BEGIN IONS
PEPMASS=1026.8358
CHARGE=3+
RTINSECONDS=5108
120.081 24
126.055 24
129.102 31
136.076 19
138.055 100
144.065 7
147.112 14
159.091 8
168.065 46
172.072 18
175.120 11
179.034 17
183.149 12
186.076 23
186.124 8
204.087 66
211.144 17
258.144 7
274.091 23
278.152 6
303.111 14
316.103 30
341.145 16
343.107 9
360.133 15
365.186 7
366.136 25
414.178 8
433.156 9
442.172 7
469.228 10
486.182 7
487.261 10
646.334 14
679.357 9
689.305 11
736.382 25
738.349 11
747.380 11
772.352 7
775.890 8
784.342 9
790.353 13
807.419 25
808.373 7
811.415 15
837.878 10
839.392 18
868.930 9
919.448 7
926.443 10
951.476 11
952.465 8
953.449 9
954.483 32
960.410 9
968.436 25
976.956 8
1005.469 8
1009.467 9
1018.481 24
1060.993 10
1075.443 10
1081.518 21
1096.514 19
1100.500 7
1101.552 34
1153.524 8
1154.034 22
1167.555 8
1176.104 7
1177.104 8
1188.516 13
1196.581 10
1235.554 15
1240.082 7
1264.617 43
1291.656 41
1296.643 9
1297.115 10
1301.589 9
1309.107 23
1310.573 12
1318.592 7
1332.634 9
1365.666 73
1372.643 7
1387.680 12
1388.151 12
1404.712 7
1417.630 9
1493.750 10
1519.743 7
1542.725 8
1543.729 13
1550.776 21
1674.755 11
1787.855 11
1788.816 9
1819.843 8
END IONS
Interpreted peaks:
mz,ion
147.11,y_1
278.15,y_2
365.19,y_3
738.35,y_7
839.39,y_8
968.44,y_9
1081.52,y_10
1291.66,y_12
646.33,y_12^2
1519.74,y_14
1240.08,y_22^2
1296.64,y_23^2
258.14,b_3
1674.76,b_16
837.88,b_16^2
1787.86,b_17
129.10,y_1-H2O
1542.73,b_15-NH3
136.08,Y immonium
1543.73,b_15-NH3 iso1
Peptide: SGISAAIDTTYDHNLDIPLIETSSQASMK
Estimated probability: 90%
Other candidates: none
Mods: none | Monoisotopic mass: 3077.4863 Da | Bonds covered: 13 of 28 | Organism: Dicentrarchus labrax | Measured neutral mass: 3077.486 Da | Order taken from the database: S1-I3, S4-A6, D8-L15, P18-L19, S23-A26

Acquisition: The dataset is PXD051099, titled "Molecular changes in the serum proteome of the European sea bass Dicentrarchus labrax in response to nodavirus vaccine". The sample was obtained from Dicentrarchus labrax. Recorded for this sample: material: blood serum. Protease used: trypsin. Instrument | Orbitrap Exploris 480.